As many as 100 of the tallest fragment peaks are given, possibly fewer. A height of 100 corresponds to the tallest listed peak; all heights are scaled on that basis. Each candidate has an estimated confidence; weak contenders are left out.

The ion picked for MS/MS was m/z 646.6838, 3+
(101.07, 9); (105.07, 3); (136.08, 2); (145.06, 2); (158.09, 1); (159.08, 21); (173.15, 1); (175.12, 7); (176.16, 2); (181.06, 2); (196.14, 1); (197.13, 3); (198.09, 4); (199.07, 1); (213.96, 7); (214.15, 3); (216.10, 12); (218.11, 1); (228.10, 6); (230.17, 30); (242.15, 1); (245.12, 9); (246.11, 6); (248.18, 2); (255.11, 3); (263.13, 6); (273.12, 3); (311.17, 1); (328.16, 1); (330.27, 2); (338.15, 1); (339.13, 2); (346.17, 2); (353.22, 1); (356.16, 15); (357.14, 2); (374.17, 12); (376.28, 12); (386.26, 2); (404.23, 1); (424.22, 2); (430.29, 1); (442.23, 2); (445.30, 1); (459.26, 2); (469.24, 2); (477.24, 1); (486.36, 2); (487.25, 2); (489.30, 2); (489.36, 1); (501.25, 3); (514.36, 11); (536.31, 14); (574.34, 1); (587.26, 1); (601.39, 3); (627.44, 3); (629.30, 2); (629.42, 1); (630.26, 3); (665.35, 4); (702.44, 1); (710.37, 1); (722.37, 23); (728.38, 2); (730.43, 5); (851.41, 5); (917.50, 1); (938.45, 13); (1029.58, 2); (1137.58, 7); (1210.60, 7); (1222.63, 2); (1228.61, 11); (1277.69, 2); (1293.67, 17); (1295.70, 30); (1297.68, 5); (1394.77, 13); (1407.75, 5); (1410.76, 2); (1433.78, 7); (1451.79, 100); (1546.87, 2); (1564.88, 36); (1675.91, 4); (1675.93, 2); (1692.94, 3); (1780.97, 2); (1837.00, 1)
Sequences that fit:
- TGSQIGVK(+229.16)SEGEC(+57.02)K(+229.16), 99%
Mods: a TMT 6/10/11-plex tag on K8, carbamidomethylation on C13 and a TMT 6/10/11-plex tag on K14
Molecular formula: C75[13C]8H142N20[15N]2O28S
Protein's organism: Homo sapiens
Measured neutral mass: 1937.030 Da
Residues whose order the peaks leave open: none
Fragment assignments: Imm-Q = 101.07; internal GS = 145.06; b2 = 159.08; internal SQ-H2O = 198.09; internal QI-CO = 214.15; internal SQ = 216.10; a3 = 218.11; b3-H2O = 228.10; whole tag = 230.17; internal QI = 242.15; b3 = 246.11; internal GSQ-H2O = 255.11; internal GSQ = 273.12; a4 = 346.17; b4-H2O = 356.16; b4-NH3 = 357.14; b4 = 374.17; y1 = 376.28; internal K(+229.16)S = 445.30; a5 = 459.26; b5-H2O = 469.24; b5 = 487.25; internal GVK(+229.16) = 514.36; y2 = 536.31; internal K(+229.16)SE = 574.34; internal GVK(+229.16)S = 601.39; internal IGVK(+229.16) = 627.44; y3 = 665.35; y4 = 722.37; y5 = 851.41; y6 = 938.45; y7-H2O = 1277.69; y7 = 1295.70; y8 = 1394.77; y9-H2O = 1433.78; y9 = 1451.79; y10-H2O = 1546.87; y10 = 1564.88; y11-NH3 = 1675.91; y11 = 1692.94; y13 = 1837.00

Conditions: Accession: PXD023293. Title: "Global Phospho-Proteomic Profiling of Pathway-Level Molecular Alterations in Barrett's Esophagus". This sample is of Homo sapiens origin. The sample: material: esophageal biopsy; multiplexed: Barrett's esophagus, paired adjacent normal and non-Barrett's control biopsies. The sample was digested using trypsin. Acquisition instrument: Q Exactive HF-X. Fragment peaks have been charge-reduced to 1+ wherever their charge could be determined.